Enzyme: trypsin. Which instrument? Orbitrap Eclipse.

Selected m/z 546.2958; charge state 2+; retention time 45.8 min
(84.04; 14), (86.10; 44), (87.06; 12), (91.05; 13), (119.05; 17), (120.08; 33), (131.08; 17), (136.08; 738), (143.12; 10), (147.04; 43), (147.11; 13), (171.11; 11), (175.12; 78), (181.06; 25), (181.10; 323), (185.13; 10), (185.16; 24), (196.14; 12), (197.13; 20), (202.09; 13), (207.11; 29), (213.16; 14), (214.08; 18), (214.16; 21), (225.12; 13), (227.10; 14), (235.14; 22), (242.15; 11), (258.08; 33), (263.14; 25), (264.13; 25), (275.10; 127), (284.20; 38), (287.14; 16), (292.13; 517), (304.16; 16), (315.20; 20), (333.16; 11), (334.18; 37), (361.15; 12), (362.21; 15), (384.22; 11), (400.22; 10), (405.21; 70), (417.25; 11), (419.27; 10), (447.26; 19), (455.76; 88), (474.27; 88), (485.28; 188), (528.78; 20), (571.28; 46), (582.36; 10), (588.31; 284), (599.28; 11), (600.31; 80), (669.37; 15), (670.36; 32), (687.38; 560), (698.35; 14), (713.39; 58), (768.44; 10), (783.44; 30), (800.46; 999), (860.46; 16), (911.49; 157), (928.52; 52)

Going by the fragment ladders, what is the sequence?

For precursor m/z 546.2958 and charge 2+: neutral mass 1090.577 Da.

y series, C-terminal residue first, counted from water plus a proton (19.018):
y1 175.12: +156.10 = R
y2 304.16: +129.04 = E
y3 417.25: +113.09 = L/I
y4 474.27: +57.02 = G
y5 588.31: +114.04 = N
y6 687.38: +99.07 = V
y7 800.46: +113.08 = L/I
y8 928.52: +128.06 = Q
MH+ - last y ion: 163.06 = Y

b series read N-terminus first; origin at a proton (1.007):
b2 292.13: +291.12 = a gap, perhaps Q + Y
b3 405.21: +113.08 = L/I

Match = YQIVNGLER, mass (calc.) = 1090.577 Da. The masses do not tell L from I, so that choice is not read from the ladders.

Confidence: 0.99
Peaks accounted for: imm E-H2O = 84.04 | imm L/I = 86.10 | imm N = 87.06 | imm Y = 136.08 | internal GL-CO = 143.12 | internal GL = 171.11 | y1 = 175.12 | internal IV-CO = 185.16 | internal IV = 213.16 | internal QI-CO = 214.16 | internal QI = 242.15 | a2 = 264.13 | b2-NH3 = 275.10 | y2-NH3 = 287.14 | b2 = 292.13 | y2 = 304.16 | internal IVNG = 384.22 | b3 = 405.21 | y3 = 417.25 | y8-H2O++ = 455.76 | y4 = 474.27 | y5-NH3 = 571.28 | y5 = 588.31 | b5-H2O = 600.31 | y6-H2O = 669.37 | y6-NH3 = 670.36 | y6 = 687.38 | y7-NH3 = 783.44 | y7 = 800.46 | y8-NH3 = 911.49 | y8 = 928.52